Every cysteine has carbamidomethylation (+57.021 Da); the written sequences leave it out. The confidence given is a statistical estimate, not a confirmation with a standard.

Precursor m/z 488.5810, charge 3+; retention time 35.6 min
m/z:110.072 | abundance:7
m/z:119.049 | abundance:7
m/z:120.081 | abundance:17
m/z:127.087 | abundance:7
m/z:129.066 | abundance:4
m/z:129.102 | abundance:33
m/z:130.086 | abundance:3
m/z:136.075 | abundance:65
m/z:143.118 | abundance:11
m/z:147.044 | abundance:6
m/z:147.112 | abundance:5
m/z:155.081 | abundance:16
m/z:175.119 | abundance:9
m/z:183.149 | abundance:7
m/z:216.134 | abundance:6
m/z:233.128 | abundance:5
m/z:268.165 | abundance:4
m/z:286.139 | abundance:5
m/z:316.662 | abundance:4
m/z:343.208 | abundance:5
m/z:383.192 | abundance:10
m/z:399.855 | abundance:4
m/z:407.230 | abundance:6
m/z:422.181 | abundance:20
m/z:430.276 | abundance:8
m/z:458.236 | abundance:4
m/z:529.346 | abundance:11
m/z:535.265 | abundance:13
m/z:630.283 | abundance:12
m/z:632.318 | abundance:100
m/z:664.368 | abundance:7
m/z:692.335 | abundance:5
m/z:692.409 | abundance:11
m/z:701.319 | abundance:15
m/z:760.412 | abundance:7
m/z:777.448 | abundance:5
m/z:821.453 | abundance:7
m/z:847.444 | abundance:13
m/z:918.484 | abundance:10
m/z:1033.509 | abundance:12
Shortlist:
1. YPGIDASKPISCR [confident, 99%]
Explained intensity: 56%
Backbone bonds with an ion: 8 of 12
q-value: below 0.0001
Source protein: Protein sleepless (G4LZC5)
Residues: 58-70
Taxon: Schistosoma mansoni
Ions assigned:
632.318 → y5
136.075 → Imm-Y
422.181 → y3
535.265 → y4
847.444 → y7
1033.509 → y9
918.484 → y8
383.192 → internal-PGID
175.119 → y1
760.412 → y6
216.134 → internal-SK
233.128 → a2
286.139 → internal-GID
316.662 → y5++
268.165 → internal-PGI
Further peaks fit a co-eluting peptide: GPEYVGVVR [z=2] - b2 155.081, y4 430.276, y5 529.346, y6 692.409, y7 821.453

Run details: This one is from Schistosoma mansoni. Enzyme: trypsin. Mass spectrometer used: Q Exactive HF.